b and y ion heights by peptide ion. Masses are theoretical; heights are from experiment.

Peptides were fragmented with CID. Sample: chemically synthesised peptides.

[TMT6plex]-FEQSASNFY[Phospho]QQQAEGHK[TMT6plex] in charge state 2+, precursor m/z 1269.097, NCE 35
Mz 376.2757 Int 67 y1 | Mz 377.2386 Int 21 b1 |
Mz 506.2812 Int 88 b2 | Mz 513.3347 Int 26 y2 |
Mz 570.3561 Int 58 y3 | Mz 577.8094 Int 19 y8^2+ |
Mz 634.3398 Int 79 b3 | Mz 699.3987 Int 47 y4 |
Mz 721.3718 Int 40 b4 | Mz 770.4358 Int 67 y5 |
Mz 772.8585 Int 4 y10^2+ | Mz 792.4089 Int 47 b5 |
Mz 873.3959 Int 26 y12^2+ | Mz 879.4410 Int 43 b6 |
Mz 898.4944 Int 42 y6 | Mz 952.4305 Int 25 y14^2+ |
Mz 993.4839 Int 100 b7 | Mz 1016.4598 Int 18 y15^2+ |
Mz 1026.5530 Int 48 y7 | Mz 1080.9811 Int 48 y16^2+ |
Mz 1140.5522 Int 94 b8 | Mz 1154.6116 Int 83 y8 |
Mz 1383.5819 Int 41 b9 | Mz 1397.6412 Int 49 y9 |
Mz 1511.6405 Int 12 b10 | Mz 1544.7096 Int 53 y10 |
Mz 1639.6991 Int 31 b11 | Mz 1658.7526 Int 27 y11 |
Mz 1745.7845 Int 21 y12 | Mz 1767.7577 Int 29 b12 |
Mz 1816.8217 Int 12 y13 | Mz 1838.7948 Int 34 b13 |
Mz 1903.8538 Int 9 y14 | Mz 1967.8374 Int 42 b14

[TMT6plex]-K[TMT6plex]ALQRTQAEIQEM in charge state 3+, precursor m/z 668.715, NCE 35
Mz 279.1009 Int 2 y2 | Mz 386.2783 Int 4 b3^2+ |
Mz 528.3581 Int 4 b5^2+ | Mz 587.4281 Int 2 b1 |
Mz 642.9113 Int 11 b7^2+ | Mz 678.4298 Int 4 b8^2+ |
Mz 742.9511 Int 72 b9^2+ | Mz 799.4932 Int 70 b10^2+ |
Mz 863.5224 Int 100 b11^2+ | Mz 928.0437 Int 39 b12^2+

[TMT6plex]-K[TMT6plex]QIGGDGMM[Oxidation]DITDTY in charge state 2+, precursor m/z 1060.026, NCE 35
Mz 557.8347 Int 3 b7^2+ | Mz 587.4281 Int 13 b1 |
Mz 612.2875 Int 2 y5 | Mz 623.3549 Int 8 b8^2+ |
Mz 696.8726 Int 3 b9^2+ | Mz 715.4867 Int 14 b2 |
Mz 754.3861 Int 60 b10^2+ | Mz 810.9281 Int 17 b11^2+ |
Mz 828.5707 Int 16 b3 | Mz 861.4520 Int 19 b12^2+ |
Mz 874.3499 Int 3 y7 | Mz 885.5922 Int 8 b4 |
Mz 918.9655 Int 100 b13^2+ | Mz 942.6136 Int 6 b5 |
Mz 969.4893 Int 33 b14^2+ | Mz 1005.3904 Int 3 y8 |
Mz 1114.6621 Int 3 b7 | Mz 1234.4602 Int 2 y11 |
Mz 1245.7025 Int 6 b8 | Mz 1291.4817 Int 3 y12 |
Mz 1392.7379 Int 3 b9 | Mz 1507.7649 Int 3 b10 |
Mz 1620.8490 Int 3 b11

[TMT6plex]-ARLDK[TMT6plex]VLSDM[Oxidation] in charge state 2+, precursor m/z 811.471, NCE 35
Mz 521.8423 Int 2 b5^2+ | Mz 570.3925 Int 1 b3 |
Mz 571.3765 Int 3 b6^2+ | Mz 627.9185 Int 6 b7^2+ |
Mz 671.4346 Int 3 b8^2+ | Mz 685.4194 Int 16 b4 |
Mz 728.9481 Int 100 b9^2+ | Mz 937.5226 Int 8 y6

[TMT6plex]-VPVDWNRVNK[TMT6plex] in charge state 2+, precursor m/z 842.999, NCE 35
Mz 329.2386 Int 36 b1 | Mz 376.2757 Int 12 y1 |
Mz 490.3187 Int 5 y2 | Mz 523.3088 Int 42 y6^2+ |
Mz 525.3598 Int 4 b3 | Mz 548.8087 Int 2 b7^2+ |
Mz 580.8223 Int 3 y7^2+ | Mz 589.3871 Int 6 y3 |
Mz 640.3867 Int 63 b4 | Mz 655.3644 Int 8 b9^2+ |
Mz 678.8829 Int 57 y9^2+ | Mz 745.4882 Int 4 y4 |
Mz 826.4661 Int 6 b5 | Mz 859.5311 Int 4 y5 |
Mz 940.5090 Int 1 b6 | Mz 1045.6105 Int 85 y6 |
Mz 1096.6101 Int 4 b7 | Mz 1160.6373 Int 4 y7 |
Mz 1195.6785 Int 3 b8 | Mz 1259.7058 Int 2 y8 |
Mz 1309.7214 Int 5 b9 | Mz 1356.7585 Int 100 y9

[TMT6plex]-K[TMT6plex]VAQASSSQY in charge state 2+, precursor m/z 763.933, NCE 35
Mz 310.1397 Int 2 y2 | Mz 478.8183 Int 15 b5^2+ |
Mz 484.2038 Int 1 y4 | Mz 522.3343 Int 14 b6^2+ |
Mz 565.8503 Int 18 b7^2+ | Mz 571.2358 Int 2 y5 |
Mz 587.4281 Int 12 b1 | Mz 609.3663 Int 28 b8^2+ |
Mz 642.2729 Int 3 y6 | Mz 673.3956 Int 100 b9^2+ |
Mz 686.4965 Int 11 b2 | Mz 757.5336 Int 4 b3 |
Mz 841.3687 Int 1 y8 | Mz 885.5922 Int 11 b4 |
Mz 940.4371 Int 1 y9 | Mz 956.6293 Int 9 b5 |
Mz 1043.6614 Int 7 b6 | Mz 1130.6934 Int 5 b7 |
Mz 1217.7255 Int 8 b8

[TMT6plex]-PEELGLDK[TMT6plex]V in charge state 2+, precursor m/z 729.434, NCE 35
Mz 456.2656 Int 19 b2 | Mz 475.3441 Int 100 y2 |
Mz 566.3266 Int 2 y8^2+ | Mz 585.3082 Int 31 b3 |
Mz 590.3711 Int 10 y3 | Mz 670.8950 Int 6 b8^2+ |
Mz 698.3922 Int 24 b4 | Mz 703.4551 Int 11 y4 |
Mz 755.4137 Int 8 b5 | Mz 760.4766 Int 17 y5 |
Mz 868.4977 Int 6 b6 | Mz 873.5607 Int 13 y6 |
Mz 983.5247 Int 48 b7 | Mz 1002.6033 Int 11 y7 |
Mz 1131.6459 Int 2 y8

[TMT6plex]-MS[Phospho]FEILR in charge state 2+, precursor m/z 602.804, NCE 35
Mz 175.1190 Int 11 y1 | Mz 288.2030 Int 19 y2 |
Mz 339.2027 Int 1 y5^2+ | Mz 361.2107 Int 17 b1 |
Mz 401.2871 Int 68 y3 | Mz 422.7019 Int 1 y6^2+ |
Mz 528.2090 Int 20 b2 | Mz 530.3297 Int 20 y4 |
Mz 675.2775 Int 5 b3 | Mz 677.3981 Int 100 y5 |
Mz 804.3201 Int 43 b4 | Mz 844.3964 Int 7 y6 |
Mz 917.4041 Int 36 b5 | Mz 1030.4882 Int 28 b6